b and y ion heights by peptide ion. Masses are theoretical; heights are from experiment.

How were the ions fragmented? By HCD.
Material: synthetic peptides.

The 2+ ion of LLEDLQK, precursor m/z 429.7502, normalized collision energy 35
mz=147.11 int=35 y1+
mz=227.18 int=39 b2+
mz=275.17 int=63 y2+
mz=356.22 int=1 b3+
mz=388.26 int=59 y3+
mz=471.24 int=15 b4+
mz=503.28 int=50 y4+
mz=632.33 int=100 y5+
mz=745.41 int=50 y6+

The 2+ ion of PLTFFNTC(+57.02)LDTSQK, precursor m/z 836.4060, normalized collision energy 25
mz=147.11 int=29 y1+
mz=211.14 int=100 b2+
mz=275.17 int=18 y2+
mz=312.19 int=68 b3+
mz=362.20 int=22 y3+
mz=459.26 int=18 b4+
mz=463.25 int=42 y4+
mz=578.28 int=13 y5+
mz=606.33 int=17 b5+
mz=691.36 int=18 y6+
mz=851.39 int=37 y7+
mz=952.44 int=34 y8+
mz=1066.48 int=78 y9+
mz=1209.56 int=23 b10+
mz=1213.55 int=62 y10+
mz=1360.62 int=50 y11+
mz=1461.67 int=84 y12+

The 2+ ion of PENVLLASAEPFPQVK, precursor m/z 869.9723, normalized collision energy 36
mz=147.11 int=3 y1+
mz=227.10 int=32 b2+
mz=246.18 int=9 y2+
mz=341.15 int=81 b3+
mz=374.24 int=3 y3+
mz=440.21 int=42 b4+
mz=471.29 int=100 y4+
mz=553.30 int=14 b5+
mz=618.36 int=6 y5+
mz=666.38 int=4 b6+
mz=715.41 int=49 y6+
mz=737.42 int=3 b7+
mz=824.45 int=1 b8+
mz=844.46 int=3 y7+
mz=915.49 int=5 y8+
mz=1002.53 int=13 y9+
mz=1024.53 int=1 b10+
mz=1073.56 int=17 y10+
mz=1186.65 int=13 y11+
mz=1299.73 int=8 y12+
mz=1398.80 int=1 y13+
mz=1512.84 int=1 y14+

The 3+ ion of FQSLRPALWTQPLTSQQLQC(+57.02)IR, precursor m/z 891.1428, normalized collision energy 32
mz=175.12 int=29 y1+
mz=276.13 int=20 b2+
mz=288.20 int=9 y2+
mz=448.23 int=33 y3+
mz=457.27 int=5 b8++
mz=550.31 int=12 b9++
mz=576.29 int=31 y4+
mz=600.83 int=12 b10++
mz=632.35 int=22 b5+
mz=664.86 int=5 b11++
mz=672.36 int=31 y11++
mz=689.38 int=31 y5+
mz=713.39 int=3 b12++
mz=800.44 int=10 b7+
mz=817.43 int=32 y6+
mz=820.45 int=3 b14++
mz=913.53 int=43 b8+
mz=945.49 int=23 y7+
mz=1032.53 int=50 y8+
mz=1099.60 int=27 b9+
mz=1133.57 int=58 y9+
mz=1198.65 int=16 y20++
mz=1200.65 int=20 b10+
mz=1246.66 int=13 y10+
mz=1328.71 int=54 b11+
mz=1343.71 int=100 y11+
mz=1471.77 int=6 y12+
mz=1538.85 int=3 b13+

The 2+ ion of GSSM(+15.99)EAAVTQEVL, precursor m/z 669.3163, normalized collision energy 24
mz=132.10 int=31 y1+
mz=231.17 int=43 y2+
mz=360.21 int=15 y3+
mz=379.13 int=8 b4+
mz=488.27 int=11 y4+
mz=508.17 int=13 b5+
mz=579.21 int=27 b6+
mz=589.32 int=43 y5+
mz=650.24 int=59 b7+
mz=688.39 int=15 y6+
mz=749.31 int=93 b8+
mz=759.42 int=9 y7+
mz=850.36 int=14 b9+
mz=978.42 int=17 b10+
mz=1107.46 int=100 b11+
mz=1206.53 int=11 b12+

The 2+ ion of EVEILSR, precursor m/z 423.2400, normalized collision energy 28
mz=175.12 int=10 y1+
mz=229.12 int=12 b2+
mz=244.66 int=3 y4++
mz=262.15 int=52 y2+
mz=309.18 int=1 y5++
mz=358.16 int=4 b3+
mz=358.72 int=1 y6++
mz=375.24 int=100 y3+
mz=488.32 int=52 y4+
mz=617.36 int=83 y5+
mz=716.43 int=2 y6+

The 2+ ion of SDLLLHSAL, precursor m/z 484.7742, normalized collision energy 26
mz=132.10 int=50 y1+
mz=203.07 int=69 b2+
mz=203.14 int=7 y2+
mz=290.17 int=5 y3+
mz=316.15 int=75 b3+
mz=383.74 int=22 y7++
mz=419.23 int=4 b8++
mz=427.23 int=48 y4+
mz=429.23 int=16 b4+
mz=540.31 int=100 y5+
mz=542.32 int=4 b5+
mz=653.40 int=97 y6+
mz=679.38 int=11 b6+
mz=766.48 int=80 y7+
mz=837.45 int=35 b8+
mz=881.51 int=10 y8+

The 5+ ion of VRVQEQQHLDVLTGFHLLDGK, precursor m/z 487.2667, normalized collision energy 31
mz=147.11 int=9 y1+
mz=204.13 int=46 y2+
mz=228.13 int=2 y6+++
mz=242.16 int=4 b4++
mz=256.18 int=11 b2+
mz=306.68 int=3 b5++
mz=319.16 int=9 y3+
mz=329.85 int=2 y9+++
mz=341.70 int=12 y6++
mz=355.25 int=7 b3+
mz=415.23 int=6 y7++
mz=432.25 int=10 y4+
mz=434.74 int=1 b7++
mz=443.74 int=16 y8++
mz=483.30 int=12 b4+
mz=494.27 int=41 y9++
mz=503.26 int=12 b8++
mz=516.28 int=1 b13+++
mz=522.29 int=3 y14+++
mz=545.33 int=15 y5+
mz=550.81 int=6 y10++
mz=559.81 int=5 b9++
mz=584.31 int=4 b15+++
mz=612.35 int=7 b5+
mz=617.32 int=100 b10++
mz=657.86 int=3 y12++
mz=666.85 int=23 b11++
mz=682.39 int=15 y6+
mz=714.40 int=1 y13++
mz=723.40 int=3 b12++
mz=740.40 int=3 b6+
mz=782.93 int=1 y14++
mz=829.46 int=4 y7+
mz=868.46 int=8 b7+
mz=886.48 int=7 y8+
mz=987.53 int=5 y9+
mz=1005.52 int=1 b8+
mz=1100.61 int=1 y10+

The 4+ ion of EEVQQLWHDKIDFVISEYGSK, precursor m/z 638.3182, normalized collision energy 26
mz=147.11 int=5 y1+
mz=234.14 int=2 y2+
mz=259.09 int=9 b2+
mz=291.17 int=6 y3+
mz=335.66 int=7 y6++
mz=358.16 int=3 b3+
mz=392.20 int=16 y7++
mz=454.23 int=20 y4+
mz=546.61 int=2 y14+++
mz=583.27 int=16 b9++
mz=583.27 int=16 y5+
mz=627.66 int=3 b15+++
mz=646.33 int=10 y16+++
mz=647.31 int=3 b10++
mz=670.30 int=100 y6+
mz=689.02 int=10 y17+++
mz=693.37 int=2 y12++
mz=727.36 int=2 b6+
mz=731.70 int=18 y18+++
mz=764.73 int=16 y19+++
mz=783.39 int=51 y7+
mz=882.46 int=6 y8+
mz=884.44 int=8 b14++
mz=912.45 int=3 y15++

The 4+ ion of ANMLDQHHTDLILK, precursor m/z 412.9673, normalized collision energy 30
mz=147.11 int=100 y1+
mz=186.09 int=42 b2+
mz=260.20 int=68 y2+
mz=373.28 int=8 y3+
mz=420.25 int=7 y7++
mz=486.36 int=17 y4+
mz=488.78 int=27 y8++
mz=552.81 int=6 y9++
mz=610.33 int=63 y10++
mz=666.87 int=44 y11++
mz=702.44 int=17 y6+
mz=839.50 int=24 y7+
mz=976.56 int=5 y8+

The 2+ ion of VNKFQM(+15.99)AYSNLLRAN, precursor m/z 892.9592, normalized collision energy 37
mz=133.06 int=7 y1+
mz=214.12 int=26 b2+
mz=342.21 int=15 b3+
mz=360.20 int=25 y3+
mz=418.21 int=9 b7++
mz=473.28 int=21 y4+
mz=489.28 int=55 b4+
mz=586.37 int=17 y5+
mz=617.34 int=9 b5+
mz=700.41 int=23 y6+
mz=786.40 int=16 y13++
mz=787.44 int=43 y7+
mz=950.51 int=62 y8+
mz=1021.54 int=100 y9+
mz=1168.58 int=19 y10+
mz=1296.64 int=12 y11+

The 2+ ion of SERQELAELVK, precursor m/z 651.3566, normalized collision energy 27
mz=147.11 int=75 y1+
mz=246.18 int=39 y2+
mz=359.27 int=18 y3+
mz=472.23 int=37 b8++
mz=488.31 int=7 y4+
mz=528.77 int=36 b9++
mz=543.32 int=22 y9++
mz=578.30 int=6 b10++
mz=814.41 int=20 b7+
mz=943.45 int=100 b8+
mz=1056.53 int=100 b9+
mz=1155.60 int=83 b10+

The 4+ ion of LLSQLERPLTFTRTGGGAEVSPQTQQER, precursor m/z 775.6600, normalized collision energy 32
mz=175.12 int=27 y1+
mz=227.18 int=20 b2+
mz=304.16 int=6 y2+
mz=395.20 int=4 y6++
mz=432.22 int=9 y3+
mz=442.27 int=4 b4+
mz=443.72 int=94 y7++
mz=487.24 int=20 y8++
mz=560.28 int=16 y4+
mz=661.33 int=55 y5+
mz=789.38 int=27 y6+
mz=886.44 int=98 y7+
mz=929.48 int=5 y25+++
mz=950.03 int=10 b18++
mz=958.49 int=27 y26+++
mz=973.47 int=25 y8+
mz=1014.55 int=100 b19++
mz=1064.08 int=24 b20++
mz=1107.60 int=39 b21++

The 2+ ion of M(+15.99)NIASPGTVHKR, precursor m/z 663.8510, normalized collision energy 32
mz=175.12 int=13 y1+
mz=262.09 int=67 b2+
mz=375.17 int=87 b3+
mz=440.27 int=11 y3+
mz=446.21 int=10 b4+
mz=476.77 int=9 y9++
mz=539.34 int=8 y4+
mz=794.46 int=90 y7+
mz=881.50 int=68 y8+
mz=952.53 int=100 y9+
mz=1065.62 int=18 y10+